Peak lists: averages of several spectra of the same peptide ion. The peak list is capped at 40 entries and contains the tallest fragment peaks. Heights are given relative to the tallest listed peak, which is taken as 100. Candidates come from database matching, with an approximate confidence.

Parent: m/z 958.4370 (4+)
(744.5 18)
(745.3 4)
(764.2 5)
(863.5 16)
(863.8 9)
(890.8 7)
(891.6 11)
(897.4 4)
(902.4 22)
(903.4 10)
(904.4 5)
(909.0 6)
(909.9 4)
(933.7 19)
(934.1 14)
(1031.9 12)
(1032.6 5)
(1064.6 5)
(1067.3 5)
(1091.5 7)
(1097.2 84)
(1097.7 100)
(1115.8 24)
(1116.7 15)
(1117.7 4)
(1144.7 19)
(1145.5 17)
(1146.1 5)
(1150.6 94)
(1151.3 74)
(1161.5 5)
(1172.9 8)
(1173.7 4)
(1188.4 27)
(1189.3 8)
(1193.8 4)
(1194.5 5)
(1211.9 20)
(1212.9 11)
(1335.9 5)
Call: TPAIC(+57.02)PVFC(+57.02)DYYNPPDKHEWFYKPC(+57.02)GAPC(+57.02)LK
Probability: 90%
Molecular formula: C176H248N42O47S4
Calculated mass: 3829.7190 Da
Cleavages seen: 8 of 30
Protein match: Mucin-5B (MUC5B, Q98UI9)
Position in protein: 1117-1147
Order not fixed by the main ion series: T1-P2, A3-I4, P6-D10, P15-K23, P24-K31
Peak annotations:
y8	902.4
y17++	1067.3
y18++	1115.8
y19++	1172.9
y21++	1335.9
y26+++	1097.2
y27+++	1150.6
y29+++	1211.9
b10	1161.5
b12++ or y18+++	744.5
y8 iso1	903.4

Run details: Material from Gallus gallus was analysed. Spectra were acquired by CID fragmentation. Fragment m/z values are accurate only to about 0.5.